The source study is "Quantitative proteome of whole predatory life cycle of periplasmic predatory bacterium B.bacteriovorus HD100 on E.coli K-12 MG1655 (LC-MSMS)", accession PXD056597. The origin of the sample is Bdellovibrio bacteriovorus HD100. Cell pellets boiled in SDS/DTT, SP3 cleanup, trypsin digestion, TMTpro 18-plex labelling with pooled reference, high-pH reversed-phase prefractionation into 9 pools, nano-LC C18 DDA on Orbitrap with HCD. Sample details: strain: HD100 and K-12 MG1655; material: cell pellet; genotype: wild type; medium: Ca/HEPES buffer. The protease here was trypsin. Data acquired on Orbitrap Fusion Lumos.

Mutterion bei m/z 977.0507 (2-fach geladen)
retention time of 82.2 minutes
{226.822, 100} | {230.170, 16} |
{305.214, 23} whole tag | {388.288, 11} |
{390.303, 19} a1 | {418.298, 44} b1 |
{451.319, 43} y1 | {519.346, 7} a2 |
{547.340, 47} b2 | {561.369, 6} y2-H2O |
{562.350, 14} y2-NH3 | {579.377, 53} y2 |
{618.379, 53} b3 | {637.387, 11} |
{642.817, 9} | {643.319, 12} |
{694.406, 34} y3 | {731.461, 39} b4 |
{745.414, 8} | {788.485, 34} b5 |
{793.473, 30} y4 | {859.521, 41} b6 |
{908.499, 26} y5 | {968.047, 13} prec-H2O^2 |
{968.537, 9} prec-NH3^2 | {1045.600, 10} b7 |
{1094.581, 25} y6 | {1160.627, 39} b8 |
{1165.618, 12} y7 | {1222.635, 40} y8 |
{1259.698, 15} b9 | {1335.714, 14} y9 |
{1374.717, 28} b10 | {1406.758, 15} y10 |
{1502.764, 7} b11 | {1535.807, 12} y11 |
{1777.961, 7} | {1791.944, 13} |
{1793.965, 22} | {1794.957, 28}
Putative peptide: [+304.2071]-LEALGAWDVDQK[+304.2071] (prob. 0.99)
Calculated monoisotopic mass: 1952.0864 Da
Error: +0.2 ppm
Explained intensity: 76%
Bonds covered: 11 of 11
Precursor neutral mass: 1952.087 Da